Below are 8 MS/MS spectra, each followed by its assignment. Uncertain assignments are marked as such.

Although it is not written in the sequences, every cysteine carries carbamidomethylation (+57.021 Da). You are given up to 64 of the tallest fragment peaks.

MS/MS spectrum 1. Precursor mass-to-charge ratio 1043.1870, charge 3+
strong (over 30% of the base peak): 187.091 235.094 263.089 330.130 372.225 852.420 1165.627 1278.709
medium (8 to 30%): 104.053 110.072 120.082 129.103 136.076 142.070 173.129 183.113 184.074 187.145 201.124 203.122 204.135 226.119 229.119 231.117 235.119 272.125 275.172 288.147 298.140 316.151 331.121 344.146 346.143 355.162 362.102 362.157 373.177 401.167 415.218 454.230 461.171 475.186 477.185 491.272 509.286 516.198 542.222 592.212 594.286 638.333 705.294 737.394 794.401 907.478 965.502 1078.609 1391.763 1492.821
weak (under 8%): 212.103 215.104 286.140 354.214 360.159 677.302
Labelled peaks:
imm. M 104.05
imm. H 110.07
y1-H2O 129.10
internal VT-CO 173.13
internal VT-H2O 183.11
internal VT 201.12
internal MV-CO 203.12
y2 204.14
internal VD 215.10
internal PAG 226.12
internal DI 229.12
internal MV 231.12
a2 235.09
internal HP 235.12
b2 263.09
internal GDV 272.13
y3 275.17
internal DIG 286.14
internal DVT-H2O 298.14
internal DVT 316.15
internal VDD 330.13
b3-H2O 344.15
internal MVD 346.14
y4-H2O 354.21
b3 362.16
y4 372.23
internal DDIG 401.17
internal DVTV 415.22
internal MVDD 461.17
b4 477.19
y5 509.29
b5 592.21
y6 638.33
a6 677.30
b6 705.29
y7 737.39
y8 852.42
y9 965.50
y10 1078.61
y11 1165.63
y12 1278.71
y14 1492.82
Sequence: MMVDDIGDVTVTNDGATILSLLDVEHPAGK via the M+1 peak
ID confidence: fairly high

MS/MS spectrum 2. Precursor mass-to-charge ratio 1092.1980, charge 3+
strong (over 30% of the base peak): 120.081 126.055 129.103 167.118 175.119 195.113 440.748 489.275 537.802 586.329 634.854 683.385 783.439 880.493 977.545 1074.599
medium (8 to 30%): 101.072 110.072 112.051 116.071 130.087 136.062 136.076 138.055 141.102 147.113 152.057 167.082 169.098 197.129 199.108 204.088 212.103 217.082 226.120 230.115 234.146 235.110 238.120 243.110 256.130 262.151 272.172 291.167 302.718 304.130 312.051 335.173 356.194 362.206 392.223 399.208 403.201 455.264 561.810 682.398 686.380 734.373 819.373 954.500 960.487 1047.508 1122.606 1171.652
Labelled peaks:
imm. Q 101.07
y1-H2O 129.10
y1-NH3 130.09
imm. Y 136.08
y1 147.11
internal PP-CO 167.12
internal PP 195.11
internal PQ 226.12
y2 234.15
b2 235.11
internal NQ 243.11
y3 291.17
b3-H3PO4 304.13
internal NQL 356.19
y4 362.21
y8++ 392.22
b4-H3PO4 403.20
y9++ 440.75
y10++ 489.28
y11++ 537.80
y12++ 586.33
y13++ 634.85
y14++ 683.39
y7 686.38
y8 783.44
y9 880.49
y10 977.55
y11 1074.60
y12 1171.65
Sequence: AYS(+79.97)VSNSGGLTSAGGYNQLPPPPPPPPQVAGSK via the M+2 peak
ID confidence: very low
Lower-ranked matches: AYSVSNS(+79.97)GGLTSAGGYNQLPPPPPPPPQVAGSK via the M+2 peak, very low; AYSVS(+79.97)NSGGLTSAGGYNQLPPPPPPPPQVAGSK via the M+2 peak, very low; AYSVSNSGGLTS(+79.97)AGGYNQLPPPPPPPPQVAGSK via the M+2 peak, very low

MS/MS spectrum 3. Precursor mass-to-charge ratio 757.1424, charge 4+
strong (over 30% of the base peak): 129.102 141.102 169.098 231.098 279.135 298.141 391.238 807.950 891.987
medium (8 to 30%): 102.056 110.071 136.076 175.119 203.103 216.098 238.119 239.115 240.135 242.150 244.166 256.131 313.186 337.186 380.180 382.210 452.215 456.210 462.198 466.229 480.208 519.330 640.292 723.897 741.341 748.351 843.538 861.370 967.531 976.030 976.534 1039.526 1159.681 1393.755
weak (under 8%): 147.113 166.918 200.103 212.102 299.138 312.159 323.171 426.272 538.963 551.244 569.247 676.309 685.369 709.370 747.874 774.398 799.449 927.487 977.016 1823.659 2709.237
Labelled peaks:
imm. E 102.06
y1-H2O 129.10
y1 147.11
a2 203.10
internal ASG 216.10
b2 231.10
internal APA 240.14
internal PAE 298.14
internal PAPA 337.19
y3 391.24
internal TPVK 426.27
internal PAATD 456.21
internal PAEPA 466.23
y4 519.33
y16+++ 538.96
b7 676.31
y14++ 723.90
y16++ 807.95
y7 843.54
y18++ 891.99
y20-NH3++ 967.53
y20++ 976.03
y20++ 13C 976.53
y11 1159.68
Sequence: TEATTTATPAEPAPAPAATDASGTPVKKPFK via the M+1 peak
ID confidence: fairly high

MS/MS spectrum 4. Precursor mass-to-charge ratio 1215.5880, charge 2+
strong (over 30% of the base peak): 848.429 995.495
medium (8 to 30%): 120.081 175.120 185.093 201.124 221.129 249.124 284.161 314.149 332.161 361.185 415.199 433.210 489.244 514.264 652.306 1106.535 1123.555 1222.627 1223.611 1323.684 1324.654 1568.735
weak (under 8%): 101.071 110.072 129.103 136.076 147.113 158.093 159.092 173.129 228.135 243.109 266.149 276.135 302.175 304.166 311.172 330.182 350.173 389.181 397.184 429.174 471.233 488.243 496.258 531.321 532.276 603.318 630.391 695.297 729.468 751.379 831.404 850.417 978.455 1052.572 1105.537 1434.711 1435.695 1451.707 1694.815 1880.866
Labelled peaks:
imm. Q 101.07
imm. F 120.08
imm. Y 136.08
y1-NH3 158.09
internal TV-CO 173.13
y1 175.12
internal TV 201.12
a2 221.13
internal VQ 228.14
internal NQ 243.11
b2 249.12
internal QF 276.14
internal TTV-H2O 284.16
internal TTV 302.18
y2 304.17
b3-H2O 332.16
b3 350.17
y3 361.19
internal ADNQ 429.17
b4-H2O 433.21
y4-H2O 471.23
y4 489.24
b5-H2O 532.28
b6-H2O 603.32
y5 652.31
y6 751.38
y7-NH3 831.40
y7 848.43
b9 978.46
y8 995.50
y9-H2O 1105.54
y9-NH3 1106.54
y9 1123.56
y10 1222.63
y11 1323.68
y12-H2O 1434.71
b13 1435.70
y14 1694.82
y16 1880.87
Sequence: TFTTVADNQQ(+0.98)TVQFPVYQGER
ID confidence: fairly high
Lower-ranked matches: TFTTVADN(+0.98)QQTVQFPVYQGER, very low; TFTTVADNQ(+0.98)QTVQFPVYQGER, very low
Error: +4.7 ppm

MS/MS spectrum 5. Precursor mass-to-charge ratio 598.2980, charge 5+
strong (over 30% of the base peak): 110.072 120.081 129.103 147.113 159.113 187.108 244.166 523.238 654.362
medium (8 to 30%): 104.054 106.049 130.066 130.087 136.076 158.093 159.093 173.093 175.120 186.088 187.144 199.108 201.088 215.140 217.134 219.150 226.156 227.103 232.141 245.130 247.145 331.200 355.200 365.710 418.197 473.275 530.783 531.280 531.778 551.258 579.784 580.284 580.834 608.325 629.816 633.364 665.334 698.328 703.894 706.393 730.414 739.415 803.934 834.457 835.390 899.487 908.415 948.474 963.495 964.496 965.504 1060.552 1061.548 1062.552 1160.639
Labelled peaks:
imm. M 104.05
imm. H 110.07
y1-H2O 129.10
y1-NH3 130.09
y1 147.11
imm. W 159.09
y2-H2O 226.16
y2 244.17
y3 331.20
y5 473.28
y9 899.49
Sequence: MDVHAVWAGWGHASENPKLPESLAASPK via the M+2 peak
ID confidence: low
Lower-ranked matches: MDVHAVWAGWGHASEN(+0.98)PKLPESLAASPK via the M+1 peak, very low

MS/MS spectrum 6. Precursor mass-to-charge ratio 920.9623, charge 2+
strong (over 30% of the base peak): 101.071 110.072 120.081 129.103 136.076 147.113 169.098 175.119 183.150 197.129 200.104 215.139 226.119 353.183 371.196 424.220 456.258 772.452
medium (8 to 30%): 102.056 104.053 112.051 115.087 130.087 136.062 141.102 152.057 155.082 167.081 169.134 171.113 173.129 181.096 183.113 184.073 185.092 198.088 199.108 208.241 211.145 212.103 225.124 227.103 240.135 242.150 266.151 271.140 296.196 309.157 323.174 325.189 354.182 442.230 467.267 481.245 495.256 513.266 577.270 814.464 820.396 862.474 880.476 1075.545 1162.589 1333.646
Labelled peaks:
imm. F 120.08
y1 175.12
y4 456.26
b6-H3PO4 467.27
y10 1075.55
y11 1162.59
Sequence: VLS(+79.97)GAGLSSASLNFPPSR via the M+1 peak
ID confidence: low

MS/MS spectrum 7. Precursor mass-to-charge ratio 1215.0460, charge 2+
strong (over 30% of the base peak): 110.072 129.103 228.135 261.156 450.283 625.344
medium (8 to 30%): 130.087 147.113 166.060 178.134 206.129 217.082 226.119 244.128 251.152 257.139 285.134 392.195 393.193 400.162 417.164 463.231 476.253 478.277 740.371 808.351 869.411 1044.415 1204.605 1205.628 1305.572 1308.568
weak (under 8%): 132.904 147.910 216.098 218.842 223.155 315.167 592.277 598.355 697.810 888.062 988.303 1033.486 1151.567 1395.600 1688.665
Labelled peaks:
imm. H 110.07
y1-H2O 129.10
y1-NH3 130.09
y1 147.11
internal SQ 216.10
internal ES 217.08
internal IH-CO 223.16
b2 228.14
y2-NH3 244.13
internal IH 251.15
internal HF-CO 257.14
y2 261.16
internal HF 285.13
internal SQV 315.17
y3 392.20
internal HFD 400.16
internal SEEA 417.16
a4 450.28
y4 463.23
b4 478.28
y5 592.28
b5 625.34
b6 740.37
y7 808.35
b7 869.41
b11 1305.57
y12 1308.57
y13 1395.60
Sequence: LNIHFDEYSGESQVSEEAMNK via the M+2 peak
ID confidence: high

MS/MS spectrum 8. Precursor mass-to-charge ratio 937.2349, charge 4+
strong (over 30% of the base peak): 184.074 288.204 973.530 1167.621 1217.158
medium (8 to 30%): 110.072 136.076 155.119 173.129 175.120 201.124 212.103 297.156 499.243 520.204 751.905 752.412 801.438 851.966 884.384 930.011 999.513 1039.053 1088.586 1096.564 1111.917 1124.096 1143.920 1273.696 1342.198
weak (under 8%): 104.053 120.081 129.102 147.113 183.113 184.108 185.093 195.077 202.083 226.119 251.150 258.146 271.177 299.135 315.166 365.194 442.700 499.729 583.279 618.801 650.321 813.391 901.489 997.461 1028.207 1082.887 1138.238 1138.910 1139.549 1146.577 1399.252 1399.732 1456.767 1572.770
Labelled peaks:
imm. M 104.05
imm. H 110.07
imm. F 120.08
imm. Y 136.08
a2 173.13
y1 175.12
b2-H2O 183.11
internal NP-CO 184.11
internal PS 185.09
b2 201.12
internal SN 202.08
internal NP 212.10
internal HL 251.15
internal VSA 258.15
y2-NH3 271.18
y2 288.20
b3-H2O 297.16
internal SNP 299.14
b3 315.17
internal LNH 365.19
b5 499.24
internal PSYGD 520.20
y13++ 751.91
y13++ 13C 752.41
y14++ 801.44
y15++ 851.97
y16++ 901.49
y17++ 930.01
y18++ 973.53
y9 999.51
y29+++ 1028.21
y19++ 1039.05
y20++ 1088.59
y21++ 1124.10
y32+++ 1143.92
y10 1146.58
y22++ 1167.62
y23++ 1217.16
y24++ 1273.70
y25++ 1342.20
y26++ 1399.25
Sequence: LSNPSYGDLNHLVSAVMSGVTVSLRFPGQLNSDLR via the M+2 peak
ID confidence: medium
Lower-ranked matches: LSNPSYGDLN(+0.98)HLVSAVMSGVTVSLRFPGQLNSDLR via the M+1 peak, very low

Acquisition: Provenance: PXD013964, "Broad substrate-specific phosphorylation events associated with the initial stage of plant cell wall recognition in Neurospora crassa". The biological source of the sample is Neurospora crassa. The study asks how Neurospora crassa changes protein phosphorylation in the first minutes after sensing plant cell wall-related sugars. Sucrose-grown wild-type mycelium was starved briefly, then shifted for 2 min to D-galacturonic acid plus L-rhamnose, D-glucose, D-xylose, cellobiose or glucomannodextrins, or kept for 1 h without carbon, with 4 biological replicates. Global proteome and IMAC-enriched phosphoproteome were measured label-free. Digestion of the proteins employed trypsin. Acquired on Q Exactive.